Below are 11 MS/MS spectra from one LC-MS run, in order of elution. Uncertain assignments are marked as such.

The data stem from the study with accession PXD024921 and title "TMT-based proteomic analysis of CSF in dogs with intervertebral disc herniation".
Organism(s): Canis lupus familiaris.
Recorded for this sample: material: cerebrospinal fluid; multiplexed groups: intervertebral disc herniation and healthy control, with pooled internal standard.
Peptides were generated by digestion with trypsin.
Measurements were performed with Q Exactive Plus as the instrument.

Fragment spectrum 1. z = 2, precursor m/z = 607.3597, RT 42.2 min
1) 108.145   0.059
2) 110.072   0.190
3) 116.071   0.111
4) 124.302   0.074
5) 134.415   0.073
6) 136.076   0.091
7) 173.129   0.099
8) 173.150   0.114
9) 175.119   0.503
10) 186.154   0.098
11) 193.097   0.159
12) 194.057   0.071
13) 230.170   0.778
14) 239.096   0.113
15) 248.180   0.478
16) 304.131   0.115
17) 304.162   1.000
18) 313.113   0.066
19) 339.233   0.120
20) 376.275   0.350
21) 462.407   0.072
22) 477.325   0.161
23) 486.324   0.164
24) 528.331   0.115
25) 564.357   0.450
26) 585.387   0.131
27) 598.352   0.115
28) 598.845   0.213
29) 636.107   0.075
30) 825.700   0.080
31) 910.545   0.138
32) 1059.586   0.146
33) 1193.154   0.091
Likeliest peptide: QK[TMT6plex]VPIDER (0.98)
Mods: a TMT 6/10/11-plex tag on K2; Precursor mass error: +1.6 ppm; Share of listed intensity explained: 44%; Bond coverage: 4 of 7; Precursor neutral mass: 1212.705 Da; Order taken from the database: Q1-K2, P4-D6
Assigned peaks: y_1 = 175.12, tag ion = 230.17, y_2 = 304.16, b_2 = 486.32, b_3 = 585.39, parent-H2O^2 = 598.35, parent-NH3^2 = 598.85

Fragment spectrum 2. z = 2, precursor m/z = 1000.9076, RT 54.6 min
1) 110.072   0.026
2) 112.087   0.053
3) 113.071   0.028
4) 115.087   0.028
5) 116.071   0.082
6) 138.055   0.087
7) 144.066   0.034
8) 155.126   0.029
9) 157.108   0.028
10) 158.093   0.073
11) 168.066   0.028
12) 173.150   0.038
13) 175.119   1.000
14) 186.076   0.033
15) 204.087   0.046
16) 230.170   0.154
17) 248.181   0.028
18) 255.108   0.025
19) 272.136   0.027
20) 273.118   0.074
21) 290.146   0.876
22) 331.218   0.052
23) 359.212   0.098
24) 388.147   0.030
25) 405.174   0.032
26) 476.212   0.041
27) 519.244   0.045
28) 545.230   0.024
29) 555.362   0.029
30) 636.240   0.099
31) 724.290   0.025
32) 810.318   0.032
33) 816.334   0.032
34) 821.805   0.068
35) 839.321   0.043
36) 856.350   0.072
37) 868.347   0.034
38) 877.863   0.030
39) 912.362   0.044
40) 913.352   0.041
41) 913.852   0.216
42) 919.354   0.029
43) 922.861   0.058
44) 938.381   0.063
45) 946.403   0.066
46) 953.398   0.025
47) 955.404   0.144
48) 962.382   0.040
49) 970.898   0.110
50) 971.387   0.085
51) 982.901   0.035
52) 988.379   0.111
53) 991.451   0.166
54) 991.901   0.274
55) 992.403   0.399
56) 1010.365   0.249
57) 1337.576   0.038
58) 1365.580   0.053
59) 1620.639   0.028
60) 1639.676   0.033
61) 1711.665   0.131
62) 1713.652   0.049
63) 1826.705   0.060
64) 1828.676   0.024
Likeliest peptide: [TMT6plex]-EC[Carbamidomethyl]C[Carbamidomethyl]HGDLLEC[Carbamidomethyl]ADDR, carrying a sodium ion in place of a proton (+21.982 Da) at an undetermined site (0.90)
Precursor neutral mass: 1999.801 Da
Assigned peaks: H immonium = 110.07, R-NH3 immonium = 112.09, y_1-H2O = 157.11, y_1-NH3 = 158.09, y_1 = 175.12, tag ion = 230.17, y_2-H2O = 272.14, y_2-NH3 = 273.12, y_2 = 290.15, a_1 = 331.22, b_1 = 359.21, y_3-NH3 = 388.15, y_3 = 405.17, y_4 = 476.21, b_2 = 519.24, y_5 = 636.24, b_4 = 816.33, y_13^2 = 821.81, b_12^2 = 856.35, b_13^2 = 913.85, b_6 = 988.38, parent-H2O^2 = 991.90, parent-NH3^2 = 992.40, a_9 = 1337.58, b_9 = 1365.58, b_12 = 1711.67, b_13 = 1826.71

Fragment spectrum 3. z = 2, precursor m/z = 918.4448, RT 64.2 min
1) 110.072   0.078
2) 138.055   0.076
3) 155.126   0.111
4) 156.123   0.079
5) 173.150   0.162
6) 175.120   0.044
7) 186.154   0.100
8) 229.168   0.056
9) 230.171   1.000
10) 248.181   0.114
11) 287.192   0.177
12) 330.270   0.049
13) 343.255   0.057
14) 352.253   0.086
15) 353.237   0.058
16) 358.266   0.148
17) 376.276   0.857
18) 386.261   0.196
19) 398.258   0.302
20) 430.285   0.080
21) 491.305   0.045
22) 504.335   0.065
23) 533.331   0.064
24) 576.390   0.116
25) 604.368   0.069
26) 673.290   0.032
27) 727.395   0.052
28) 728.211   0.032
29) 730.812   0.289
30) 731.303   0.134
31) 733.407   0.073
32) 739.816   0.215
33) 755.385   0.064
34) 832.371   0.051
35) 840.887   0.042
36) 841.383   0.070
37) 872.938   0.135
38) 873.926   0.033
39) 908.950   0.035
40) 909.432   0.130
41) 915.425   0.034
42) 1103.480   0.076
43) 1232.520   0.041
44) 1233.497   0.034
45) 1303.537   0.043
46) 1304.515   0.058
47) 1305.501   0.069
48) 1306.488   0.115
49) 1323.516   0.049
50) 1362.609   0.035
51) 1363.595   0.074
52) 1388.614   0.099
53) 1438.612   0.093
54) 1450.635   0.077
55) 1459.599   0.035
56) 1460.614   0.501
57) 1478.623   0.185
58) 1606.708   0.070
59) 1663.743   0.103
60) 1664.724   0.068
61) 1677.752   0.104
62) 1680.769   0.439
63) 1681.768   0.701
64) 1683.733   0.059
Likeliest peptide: [TMT6plex]-GVFAEC[Carbamidomethyl]C[Carbamidomethyl]QAADK[TMT6plex] with a sodium ion in place of a proton (+21.982 Da) (unlocalised) (0.90)
Source protein: Albumin (ALB, P49822); Position in protein: 187-198; Precursor neutral mass: 1834.875 Da
Assigned peaks: tag ion = 230.17, b_1 = 287.19, a_2 = 358.27, y_1 = 376.28, b_2 = 386.26, y_2 = 491.31, b_3 = 533.33, b_4 = 604.37, a_5 = 727.40, b_5 = 755.39, parent-H2O^2 = 909.43, b_6 = 915.43, y_8 = 1232.52, y_10 = 1450.64, b_11 = 1460.61

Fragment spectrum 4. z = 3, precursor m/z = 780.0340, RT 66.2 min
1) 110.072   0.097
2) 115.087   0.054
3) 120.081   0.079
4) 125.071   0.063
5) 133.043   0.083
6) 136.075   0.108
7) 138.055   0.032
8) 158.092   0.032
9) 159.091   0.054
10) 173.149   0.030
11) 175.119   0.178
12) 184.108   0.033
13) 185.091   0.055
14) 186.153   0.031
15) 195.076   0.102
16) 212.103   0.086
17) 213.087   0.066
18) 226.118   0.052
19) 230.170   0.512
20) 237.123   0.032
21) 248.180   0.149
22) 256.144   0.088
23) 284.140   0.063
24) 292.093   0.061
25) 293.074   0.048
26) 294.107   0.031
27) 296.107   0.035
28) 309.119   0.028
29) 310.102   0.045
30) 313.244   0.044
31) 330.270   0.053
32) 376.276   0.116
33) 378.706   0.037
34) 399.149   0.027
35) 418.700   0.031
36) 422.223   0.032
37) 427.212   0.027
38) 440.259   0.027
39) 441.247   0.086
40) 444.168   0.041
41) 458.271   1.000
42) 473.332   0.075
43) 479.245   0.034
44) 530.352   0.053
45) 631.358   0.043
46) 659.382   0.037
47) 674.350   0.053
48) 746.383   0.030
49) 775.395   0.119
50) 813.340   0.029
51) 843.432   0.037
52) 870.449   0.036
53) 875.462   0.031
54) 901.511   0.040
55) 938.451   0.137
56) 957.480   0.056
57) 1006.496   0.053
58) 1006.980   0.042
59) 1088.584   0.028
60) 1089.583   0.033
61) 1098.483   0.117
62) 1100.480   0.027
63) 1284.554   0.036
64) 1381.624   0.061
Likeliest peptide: NPDADK[TMT6plex]SPWC[Carbamidomethyl]YTTDPSVR (0.99)
Mods: a TMT 6/10/11-plex tag on K6 and carbamidomethylation on C10; Precursor mass error: -4.1 ppm; Share of listed intensity explained: 69%; Bond coverage: 11 of 17; Precursor neutral mass: 2337.080 Da; Order taken from the database: N1-P2, A4-K6, T13-D14, P15-V17
Assigned peaks: C(cam) immonium = 133.04, Y immonium = 136.08, y_1-NH3 = 158.09, W immonium = 159.09, y_1 = 175.12, a_2 = 184.11, internal SP = 185.09, b_2-NH3 = 195.08, b_2 = 212.10, internal PD = 213.09, tag ion = 230.17, internal PW-CO = 256.14, internal PW = 284.14, b_3-H2O = 309.12, b_3-NH3 = 310.10, internal PDAD = 399.15, b_6-NH3^2 = 427.21, y_4-H2O = 440.26, y_4-NH3 = 441.25, internal PWC[Carbamidomethyl] = 444.17, y_4 = 458.27, b_7^2 = 479.25, internal ADK[TMT6plex]S = 631.36, y_6 = 674.35, y_7 = 775.40, b_6 = 870.45, y_8 = 938.45, b_7 = 957.48, y_15^2 = 1006.50, y_9 = 1098.48, y_10 = 1284.55, y_11 = 1381.62

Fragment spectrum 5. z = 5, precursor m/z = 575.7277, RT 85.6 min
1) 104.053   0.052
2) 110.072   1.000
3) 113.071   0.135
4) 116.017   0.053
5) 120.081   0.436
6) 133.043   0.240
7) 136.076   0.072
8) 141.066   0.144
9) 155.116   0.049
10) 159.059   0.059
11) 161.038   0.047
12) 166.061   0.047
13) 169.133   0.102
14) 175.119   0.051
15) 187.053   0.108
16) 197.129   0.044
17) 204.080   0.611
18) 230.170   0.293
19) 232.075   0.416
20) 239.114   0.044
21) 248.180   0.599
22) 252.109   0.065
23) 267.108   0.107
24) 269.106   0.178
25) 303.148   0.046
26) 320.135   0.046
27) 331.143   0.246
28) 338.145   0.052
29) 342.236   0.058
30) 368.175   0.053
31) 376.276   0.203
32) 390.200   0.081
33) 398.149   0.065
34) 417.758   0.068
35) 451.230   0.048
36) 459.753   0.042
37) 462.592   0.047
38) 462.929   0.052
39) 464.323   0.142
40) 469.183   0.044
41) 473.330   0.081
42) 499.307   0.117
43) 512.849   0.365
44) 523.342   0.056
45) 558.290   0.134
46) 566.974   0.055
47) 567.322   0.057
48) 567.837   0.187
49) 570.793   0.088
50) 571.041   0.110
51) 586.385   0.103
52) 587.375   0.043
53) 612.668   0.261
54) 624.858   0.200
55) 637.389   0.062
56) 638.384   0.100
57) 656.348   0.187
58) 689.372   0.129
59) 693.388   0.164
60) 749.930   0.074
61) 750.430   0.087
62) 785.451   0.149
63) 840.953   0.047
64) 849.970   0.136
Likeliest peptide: [TMT6plex]-C[Carbamidomethyl]PAPEM[Oxidation]LGGPSVFIFPPK[TMT6plex]PK[TMT6plex] at M+2 (0.65); [TMT6plex]-C[Carbamidomethyl]PAP[Oxidation]EMLGGPSVFIFPPK[TMT6plex]PK[TMT6plex] at M+2 (0.05); [TMT6plex]-C[Carbamidomethyl]PAPEMLGGP[Oxidation]SVFIFPPK[TMT6plex]PK[TMT6plex] at M+2 (0.05)
Localization is not certain.
Precursor neutral mass: 2873.602 Da (M+2 peak)
Assigned peaks (top candidate): M immonium = 104.05, F immonium = 120.08, C(cam) immonium = 133.04, tag ion = 230.17, y_5^3 = 342.24, y_1 = 376.28, b_1 = 390.20, y_4^2 = 464.32, y_2 = 473.33, y_5^2 = 512.85, b_3 = 558.29, y_6^2 = 586.39

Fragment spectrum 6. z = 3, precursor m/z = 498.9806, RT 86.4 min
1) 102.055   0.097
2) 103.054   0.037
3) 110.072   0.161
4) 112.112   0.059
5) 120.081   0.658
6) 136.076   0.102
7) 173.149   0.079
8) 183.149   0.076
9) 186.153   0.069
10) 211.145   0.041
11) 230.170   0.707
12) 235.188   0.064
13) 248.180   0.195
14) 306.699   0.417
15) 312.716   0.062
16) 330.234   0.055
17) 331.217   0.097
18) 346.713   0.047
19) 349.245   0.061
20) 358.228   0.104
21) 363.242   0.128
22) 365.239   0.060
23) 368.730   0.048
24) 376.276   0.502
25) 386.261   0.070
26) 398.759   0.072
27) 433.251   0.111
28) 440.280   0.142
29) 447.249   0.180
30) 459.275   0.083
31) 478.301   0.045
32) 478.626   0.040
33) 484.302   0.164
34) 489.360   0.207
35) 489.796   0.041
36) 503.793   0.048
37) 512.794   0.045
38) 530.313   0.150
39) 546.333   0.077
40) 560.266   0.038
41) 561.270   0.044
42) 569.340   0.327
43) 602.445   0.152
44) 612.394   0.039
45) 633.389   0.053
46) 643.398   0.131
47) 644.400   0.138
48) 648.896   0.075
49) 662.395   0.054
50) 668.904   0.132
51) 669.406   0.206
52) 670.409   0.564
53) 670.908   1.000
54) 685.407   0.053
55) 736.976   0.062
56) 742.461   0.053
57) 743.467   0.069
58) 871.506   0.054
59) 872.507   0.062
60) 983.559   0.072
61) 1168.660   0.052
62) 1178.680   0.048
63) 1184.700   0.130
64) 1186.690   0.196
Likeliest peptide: [TMT6plex]-QTALVELLK[TMT6plex] and a sodium ion in place of a proton (+21.982 Da), position not fixed by the fragments (0.90)
Precursor neutral mass: 1493.920 Da
Assigned peaks: tag ion = 230.17, a_1 = 330.23, b_1 = 358.23, y_1 = 376.28, b_2 = 459.28, y_2 = 489.36, b_3 = 530.31, y_3 = 602.45, b_4 = 643.40, b_5 = 742.46

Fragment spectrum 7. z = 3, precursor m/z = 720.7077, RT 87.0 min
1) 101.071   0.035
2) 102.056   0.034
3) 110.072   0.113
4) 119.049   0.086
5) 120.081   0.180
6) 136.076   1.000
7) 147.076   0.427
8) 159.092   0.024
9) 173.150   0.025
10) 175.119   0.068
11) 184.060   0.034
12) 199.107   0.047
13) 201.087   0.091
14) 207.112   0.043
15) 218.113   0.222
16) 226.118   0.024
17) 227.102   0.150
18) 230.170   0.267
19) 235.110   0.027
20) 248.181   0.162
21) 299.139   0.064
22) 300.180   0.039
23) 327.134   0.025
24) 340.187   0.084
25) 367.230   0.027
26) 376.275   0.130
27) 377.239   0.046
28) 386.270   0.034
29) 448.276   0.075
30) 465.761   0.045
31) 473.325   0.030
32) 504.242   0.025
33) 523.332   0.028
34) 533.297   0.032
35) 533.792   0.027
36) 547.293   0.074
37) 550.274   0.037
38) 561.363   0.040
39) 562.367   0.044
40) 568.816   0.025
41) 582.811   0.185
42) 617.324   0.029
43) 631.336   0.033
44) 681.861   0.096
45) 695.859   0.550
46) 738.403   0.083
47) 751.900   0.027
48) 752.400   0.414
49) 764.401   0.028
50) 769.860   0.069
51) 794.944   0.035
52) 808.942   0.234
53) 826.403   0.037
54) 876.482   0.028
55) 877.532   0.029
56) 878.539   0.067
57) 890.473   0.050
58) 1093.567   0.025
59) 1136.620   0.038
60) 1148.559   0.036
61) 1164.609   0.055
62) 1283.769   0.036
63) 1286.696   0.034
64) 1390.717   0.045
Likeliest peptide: [TMT6plex]-RHPYFYAPELLYYAQ (0.99)
Mods: a TMT 6/10/11-plex tag on the N-terminus; Precursor mass error: -1.4 ppm; Share of listed intensity explained: 74%; Bond coverage: 12 of 14; Source protein: Albumin (ALB, P49822); Position in protein: 169-183; Precursor neutral mass: 2159.101 Da; Order taken from the database: P3-F5
Assigned peaks: Q immonium = 101.07, E immonium = 102.06, H immonium = 110.07, F immonium = 120.08, Y immonium = 136.08, y_1 = 147.08, internal PE-CO = 199.11, y_2-NH3 = 201.09, internal YA-CO = 207.11, y_2 = 218.11, internal PE = 227.10, tag ion = 230.17, internal YA = 235.11, internal YY-CO = 299.14, internal YY = 327.13, internal PEL = 340.19, b_1 = 386.27, b_5^2 = 465.76, b_2 = 523.33, b_6^2 = 547.29, b_7^2 = 582.81, b_8^2 = 631.34, b_9^2 = 695.86, b_10^2 = 752.40, b_11^2 = 808.94, b_12^2 = 890.47, b_6 = 1093.57, a_7 = 1136.62, b_7 = 1164.61, b_9 = 1390.72

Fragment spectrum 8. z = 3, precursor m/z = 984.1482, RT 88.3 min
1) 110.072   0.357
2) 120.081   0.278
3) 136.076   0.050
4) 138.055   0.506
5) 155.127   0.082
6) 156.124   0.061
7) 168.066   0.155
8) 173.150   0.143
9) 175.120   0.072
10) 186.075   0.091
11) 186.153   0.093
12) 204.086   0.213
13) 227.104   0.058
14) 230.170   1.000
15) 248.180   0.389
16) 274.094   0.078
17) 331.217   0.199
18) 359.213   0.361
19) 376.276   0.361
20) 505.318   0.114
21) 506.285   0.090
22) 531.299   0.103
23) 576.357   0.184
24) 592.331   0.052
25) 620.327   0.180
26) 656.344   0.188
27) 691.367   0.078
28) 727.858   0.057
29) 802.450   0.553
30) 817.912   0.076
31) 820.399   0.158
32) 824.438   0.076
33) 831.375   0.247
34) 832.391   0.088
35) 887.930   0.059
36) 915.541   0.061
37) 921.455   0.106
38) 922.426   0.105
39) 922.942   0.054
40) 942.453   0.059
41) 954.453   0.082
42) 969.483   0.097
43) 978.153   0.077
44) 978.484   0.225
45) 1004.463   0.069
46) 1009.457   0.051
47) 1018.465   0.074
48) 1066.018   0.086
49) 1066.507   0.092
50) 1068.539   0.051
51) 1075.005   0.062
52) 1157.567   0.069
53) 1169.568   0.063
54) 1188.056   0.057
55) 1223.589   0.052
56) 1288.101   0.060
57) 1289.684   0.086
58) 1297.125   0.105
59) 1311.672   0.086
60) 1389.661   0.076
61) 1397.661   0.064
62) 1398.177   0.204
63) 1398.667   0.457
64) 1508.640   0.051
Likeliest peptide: [TMT6plex]-EFNAETFTFHADLC[Carbamidomethyl]TLPEAEK[TMT6plex] plus a sodium ion in place of a proton (+21.982 Da), site not determined (0.90)
Source protein: Albumin (ALB, P49822); Position in protein: 525-545; Precursor neutral mass: 2949.423 Da
Assigned peaks: H immonium = 110.07, F immonium = 120.08, internal PE = 227.10, tag ion = 230.17, a_1 = 331.22, b_1 = 359.21, y_1 = 376.28, y_2 = 505.32, b_2 = 506.29, y_3 = 576.36, a_3 = 592.33, b_3 = 620.33, b_4 = 691.37, y_5 = 802.45, y_12^2 = 817.91, b_5 = 820.40, b_12^2 = 831.38, b_13^2 = 887.93, y_6 = 915.54, b_6 = 921.46, parent-H2O^3 = 978.15, parent-NH3^3 = 978.48, b_15-H2O^2 = 1009.46, b_15^2 = 1018.47, y_16^2 = 1066.02, b_7 = 1068.54, b_16^2 = 1075.01, y_18-NH3^2 = 1157.57, b_8 = 1169.57, b_18^2 = 1188.06, b_20^2 = 1288.10, y_9 = 1289.68

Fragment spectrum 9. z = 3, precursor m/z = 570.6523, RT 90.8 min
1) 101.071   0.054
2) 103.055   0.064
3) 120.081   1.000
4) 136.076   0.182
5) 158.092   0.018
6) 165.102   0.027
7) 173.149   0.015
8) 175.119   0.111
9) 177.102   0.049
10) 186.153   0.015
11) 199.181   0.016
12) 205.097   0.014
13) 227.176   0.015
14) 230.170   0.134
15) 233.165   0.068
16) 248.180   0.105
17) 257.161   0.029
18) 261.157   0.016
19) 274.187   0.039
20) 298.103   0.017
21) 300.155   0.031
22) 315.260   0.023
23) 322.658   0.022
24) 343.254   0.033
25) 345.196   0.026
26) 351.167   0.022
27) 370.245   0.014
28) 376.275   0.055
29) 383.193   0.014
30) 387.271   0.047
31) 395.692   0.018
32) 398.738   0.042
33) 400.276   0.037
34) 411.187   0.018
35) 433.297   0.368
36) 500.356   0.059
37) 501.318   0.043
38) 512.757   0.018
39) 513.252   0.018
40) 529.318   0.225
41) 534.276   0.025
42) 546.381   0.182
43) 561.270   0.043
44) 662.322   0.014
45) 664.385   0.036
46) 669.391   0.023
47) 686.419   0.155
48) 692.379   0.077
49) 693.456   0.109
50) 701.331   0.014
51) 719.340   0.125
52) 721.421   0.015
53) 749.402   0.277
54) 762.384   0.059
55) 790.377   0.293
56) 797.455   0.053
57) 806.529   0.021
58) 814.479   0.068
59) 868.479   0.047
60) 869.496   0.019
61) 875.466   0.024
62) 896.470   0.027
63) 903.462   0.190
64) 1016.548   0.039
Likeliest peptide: [TMT6plex]-LGEYGFQN[Deamidated]ALLVR (0.45); [TMT6plex]-LGEYGFQN[Deamidated]ALIVR (0.45)
I/L variants: identical fragment masses.
Precursor neutral mass: 1708.935 Da
Assigned peaks (top candidate): Q immonium = 101.07, F immonium = 120.08, Y immonium = 136.08, y_1-NH3 = 158.09, y_1 = 175.12, internal GF-CO = 177.10, internal LL-CO = 199.18, internal GF = 205.10, internal LL = 227.18, tag ion = 230.17, y_2-NH3 = 257.16, y_2 = 274.19, internal N[Deamidated]AL = 300.16, a_1 = 315.26, b_1 = 343.25, y_3-NH3 = 370.25, y_3 = 387.27, b_2 = 400.28, y_4 = 500.36, a_3 = 501.32, b_3 = 529.32, a_4 = 664.39, y_6-NH3 = 669.39, y_6 = 686.42, b_4 = 692.38, b_5 = 749.40, y_7-NH3 = 797.46, y_7 = 814.48, a_6 = 868.48, b_6 = 896.47

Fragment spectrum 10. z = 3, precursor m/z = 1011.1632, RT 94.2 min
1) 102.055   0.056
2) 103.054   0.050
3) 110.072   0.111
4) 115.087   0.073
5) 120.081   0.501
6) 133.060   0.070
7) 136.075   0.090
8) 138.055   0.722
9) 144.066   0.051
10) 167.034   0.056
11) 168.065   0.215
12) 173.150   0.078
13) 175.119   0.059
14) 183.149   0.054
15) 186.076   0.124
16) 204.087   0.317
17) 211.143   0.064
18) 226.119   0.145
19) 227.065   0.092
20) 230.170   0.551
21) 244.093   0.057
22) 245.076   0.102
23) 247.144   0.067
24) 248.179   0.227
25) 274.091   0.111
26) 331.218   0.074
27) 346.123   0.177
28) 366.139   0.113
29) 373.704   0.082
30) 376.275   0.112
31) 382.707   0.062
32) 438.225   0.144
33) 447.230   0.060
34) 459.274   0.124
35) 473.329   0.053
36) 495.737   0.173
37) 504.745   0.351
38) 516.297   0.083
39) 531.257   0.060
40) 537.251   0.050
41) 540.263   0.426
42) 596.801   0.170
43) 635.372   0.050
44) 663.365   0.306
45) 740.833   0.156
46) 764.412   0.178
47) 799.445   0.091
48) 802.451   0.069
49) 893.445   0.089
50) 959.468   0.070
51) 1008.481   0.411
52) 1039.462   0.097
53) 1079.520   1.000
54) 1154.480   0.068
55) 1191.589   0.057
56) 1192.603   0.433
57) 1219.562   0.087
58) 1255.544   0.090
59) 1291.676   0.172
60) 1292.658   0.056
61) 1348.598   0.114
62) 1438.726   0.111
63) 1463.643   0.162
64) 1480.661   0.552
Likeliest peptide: [TMT6plex]-TQGFTEDAIVFLPQTDK[TMT6plex]C[Carbamidomethyl]MEEN (0.99)
Mods: a TMT 6/10/11-plex tag on the N-terminus, a TMT 6/10/11-plex tag on K17 and carbamidomethylation on C18; Precursor mass error: -1.4 ppm; Share of listed intensity explained: 56%; Bond coverage: 15 of 21; Precursor neutral mass: 3030.468 Da; Order taken from the database: P13-Q14, T15-D16, K17-E21
Assigned peaks: E immonium = 102.06, F immonium = 120.08, y_1 = 133.06, internal LP-CO = 183.15, internal LP = 211.14, internal PQ = 226.12, tag ion = 230.17, y_2-H2O = 244.09, y_2-NH3 = 245.08, internal VF = 247.14, b_1 = 331.22, internal TED = 346.12, b_2 = 459.27, b_3 = 516.30, a_4 = 635.37, b_4 = 663.37, y_10^2 = 740.83, b_5 = 764.41, internal PQTDK[TMT6plex] = 799.45, b_6 = 893.45, b_7 = 1008.48, y_6 = 1039.46, b_8 = 1079.52, b_9 = 1192.60, y_8 = 1255.54, b_10 = 1291.68, b_11 = 1438.73, y_10-NH3 = 1463.64, y_10 = 1480.66

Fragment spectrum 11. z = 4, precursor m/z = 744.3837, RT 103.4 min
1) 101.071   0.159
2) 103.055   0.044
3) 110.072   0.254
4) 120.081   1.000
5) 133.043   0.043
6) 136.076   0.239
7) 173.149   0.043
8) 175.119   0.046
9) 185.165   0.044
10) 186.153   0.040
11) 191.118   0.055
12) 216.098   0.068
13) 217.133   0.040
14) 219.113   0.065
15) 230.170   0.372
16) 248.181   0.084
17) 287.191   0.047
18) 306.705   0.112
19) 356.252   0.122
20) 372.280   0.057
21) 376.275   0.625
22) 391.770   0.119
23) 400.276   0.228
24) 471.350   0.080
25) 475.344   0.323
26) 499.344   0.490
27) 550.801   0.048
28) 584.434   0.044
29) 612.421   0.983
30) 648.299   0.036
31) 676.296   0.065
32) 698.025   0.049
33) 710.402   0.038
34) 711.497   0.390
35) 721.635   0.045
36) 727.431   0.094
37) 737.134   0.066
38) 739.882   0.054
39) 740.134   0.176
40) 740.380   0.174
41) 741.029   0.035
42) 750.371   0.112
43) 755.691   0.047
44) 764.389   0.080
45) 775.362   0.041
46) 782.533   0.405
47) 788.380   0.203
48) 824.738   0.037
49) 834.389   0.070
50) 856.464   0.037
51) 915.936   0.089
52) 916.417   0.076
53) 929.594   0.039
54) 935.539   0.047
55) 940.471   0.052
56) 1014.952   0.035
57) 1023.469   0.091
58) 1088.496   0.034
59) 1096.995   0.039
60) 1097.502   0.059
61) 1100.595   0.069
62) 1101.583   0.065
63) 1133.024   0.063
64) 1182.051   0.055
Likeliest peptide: no confident match
Precursor neutral mass: 2973.506 Da